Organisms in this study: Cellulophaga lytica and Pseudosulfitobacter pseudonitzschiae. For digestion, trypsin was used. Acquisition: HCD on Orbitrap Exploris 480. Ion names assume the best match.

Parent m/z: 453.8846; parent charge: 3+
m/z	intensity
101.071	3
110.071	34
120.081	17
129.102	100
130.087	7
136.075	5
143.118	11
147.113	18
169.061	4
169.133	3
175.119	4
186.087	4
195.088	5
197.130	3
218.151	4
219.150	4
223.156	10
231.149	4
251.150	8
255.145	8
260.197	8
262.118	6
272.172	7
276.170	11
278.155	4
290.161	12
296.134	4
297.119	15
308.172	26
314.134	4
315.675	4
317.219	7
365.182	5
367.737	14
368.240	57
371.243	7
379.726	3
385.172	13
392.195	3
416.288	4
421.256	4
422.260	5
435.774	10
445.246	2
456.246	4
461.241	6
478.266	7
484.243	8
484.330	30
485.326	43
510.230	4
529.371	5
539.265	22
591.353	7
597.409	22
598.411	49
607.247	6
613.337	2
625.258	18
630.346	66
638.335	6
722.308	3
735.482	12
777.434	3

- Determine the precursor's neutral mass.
  1358.632 Da [(m/z − 1.00728) × 3].

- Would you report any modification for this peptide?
  No modification to report.

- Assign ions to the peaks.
  110.071 is imm. H, 120.081 is imm. F, 129.102 is y1-H2O, 130.087 is y1-NH3, 147.113 is y1, 195.088 is b2, 278.155 is y2, 296.134 is b3, 392.195 is y3, 510.230 is b5, 539.265 is y4, 607.247 is b6-H2O, 625.258 is b6, 638.335 is y5, 722.308 is b7

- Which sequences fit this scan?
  {"GHTVDDPVFNMK": "near certain"}

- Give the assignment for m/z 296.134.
  m/z 296.134 is labelled b3, which refers to the first 3 residues (GHT), charge 1+.

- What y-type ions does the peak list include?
  y1, y2, y3, y4 and y5.

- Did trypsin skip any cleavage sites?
  Zero.